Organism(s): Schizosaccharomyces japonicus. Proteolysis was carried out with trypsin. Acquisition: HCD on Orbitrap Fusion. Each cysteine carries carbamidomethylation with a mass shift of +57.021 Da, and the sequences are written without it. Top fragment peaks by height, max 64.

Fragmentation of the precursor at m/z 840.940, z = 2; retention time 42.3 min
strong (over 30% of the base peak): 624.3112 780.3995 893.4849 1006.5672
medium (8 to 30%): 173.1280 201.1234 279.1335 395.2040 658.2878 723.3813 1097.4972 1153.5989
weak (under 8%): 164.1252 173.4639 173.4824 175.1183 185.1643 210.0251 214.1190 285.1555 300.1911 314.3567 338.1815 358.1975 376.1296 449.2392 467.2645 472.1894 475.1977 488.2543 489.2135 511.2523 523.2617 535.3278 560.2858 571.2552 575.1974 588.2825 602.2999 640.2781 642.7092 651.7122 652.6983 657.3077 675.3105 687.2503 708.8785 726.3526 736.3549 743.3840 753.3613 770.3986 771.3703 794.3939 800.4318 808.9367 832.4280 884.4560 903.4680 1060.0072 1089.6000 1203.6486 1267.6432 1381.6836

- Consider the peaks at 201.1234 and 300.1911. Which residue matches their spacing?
  The gap equals 99.0677 and corresponds to valine (V), which has a residue mass of 99.0684.

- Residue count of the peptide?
  The peptide has 15 residues.

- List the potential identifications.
  SIVNNM(+15.99)IIGVTQGYR (99%)

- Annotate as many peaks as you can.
  y7 at 780.3995 | y8 at 893.4849 | y5 at 624.3112 | y9 at 1006.5672 | b2 at 201.1234 | y6 at 723.3813 | b6-17 at 658.2878 | y10 at 1153.5989 | y3 at 395.2040 | a2 at 173.1280 | y11 at 1267.6432 | b6 at 675.3105 | y12 at 1381.6836 | y4 at 523.2617 | y10-64 at 1089.6000 | int NNM(+15.99)I at 489.2135 | y11-64 at 1203.6486 | int NNM(+15.99) at 376.1296 | b6-18 at 657.3077 | b7-17 at 771.3703 | parent-64(2+) at 808.9367 | int VNNM(+15.99) at 475.1977 | b5-17 at 511.2523 | parent-17(2+) at 832.4280 | int NM(+15.99)II at 488.2543 | int VN at 214.1190 | b3 at 300.1911 | y1 at 175.1183 | b8-17 at 884.4560 | y2 at 338.1815

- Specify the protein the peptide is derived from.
  60S ribosomal protein L9 (rpl9b, B6JWH2), residues 73 to 87 (not unique: other genes encoding it, 1).